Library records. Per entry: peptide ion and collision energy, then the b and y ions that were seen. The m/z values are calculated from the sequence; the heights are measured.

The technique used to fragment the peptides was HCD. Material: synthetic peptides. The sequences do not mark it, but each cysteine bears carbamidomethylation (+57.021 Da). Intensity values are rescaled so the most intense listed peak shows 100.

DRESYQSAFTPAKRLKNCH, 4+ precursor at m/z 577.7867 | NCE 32
562.311,100 <y9++>;
156.077,86 <y1>;
651.273,59 <b5>;
686.369,57 <y11++>;
765.404,50 <y13++>;
612.835,43 <y10++>;
488.210,34 <b4>;
721.888,26 <y12++>;
779.332,20 <b6>;
937.401,14 <b8>;
866.364,10 <b7>;
375.210,10 <y9+++>;
1123.615,10 <y9>;
433.686,9 <b7++>;
390.170,8 <b6++>;
430.150,7 <y3>;
316.107,6 <y2>;
326.140,5 <b5++>;
829.433,4 <y14++>;
513.785,4 <y8++>;
593.262,4 <b10++>;
408.893,3 <y10+++>

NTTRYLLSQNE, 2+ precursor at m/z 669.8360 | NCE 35
749.394,100 <b6>;
862.478,98 <b7>;
216.098,82 <b2>;
262.103,71 <y2>;
473.247,46 <b4>;
636.310,41 <b5>;
949.510,33 <b8>;
1077.569,30 <b9>;
148.060,29 <y1>;
1123.574,10 <y9>;
375.201,4 <b6++>;
390.162,4 <y3>;
318.659,4 <b5++>;
477.194,4 <y4>;
1022.527,4 <y8>;
1191.612,3 <b10>;
475.259,2 <b8++>;
431.743,2 <b7++>;
317.146,1 <b3>

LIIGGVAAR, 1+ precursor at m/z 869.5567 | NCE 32
175.119,100 <y1>;
227.175,33 <b2>;
454.302,26 <b5>;
553.371,22 <b6>;
624.408,16 <b7>;
317.193,13 <y3>;
643.389,13 <y7>;
246.156,10 <y2>

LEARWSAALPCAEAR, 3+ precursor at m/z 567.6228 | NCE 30
703.319,100 <y6>;
352.163,59 <y6++>;
885.458,58 <b8>;
998.542,24 <b9>;
606.266,19 <y5>;
446.236,11 <y4>;
814.421,8 <b7>;
246.156,7 <y2>;
729.867,5 <y13++>;
443.233,3 <b8++>;
407.714,3 <b7++>;
408.705,3 <y7++>;
794.388,3 <y14++>;
816.403,3 <y7>;
243.134,3 <b2>;
175.119,2 <y1>;
887.440,2 <y8>;
470.272,2 <b4>;
375.199,2 <y3>;
743.383,1 <b6>

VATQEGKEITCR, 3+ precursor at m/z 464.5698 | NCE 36
678.324,100 <y5>;
863.440,94 <y7>;
992.483,75 <y8>;
436.197,70 <y3>;
549.281,68 <y4>;
611.298,33 <y10++>;
175.119,31 <y1>;
171.113,31 <b2>;
646.817,26 <y11++>;
806.419,22 <y6>;
335.150,16 <y2>;
432.224,14 <y7++>;
496.745,14 <y8++>;
1120.542,8 <y9>;
560.774,6 <y9++>;
403.713,3 <y6++>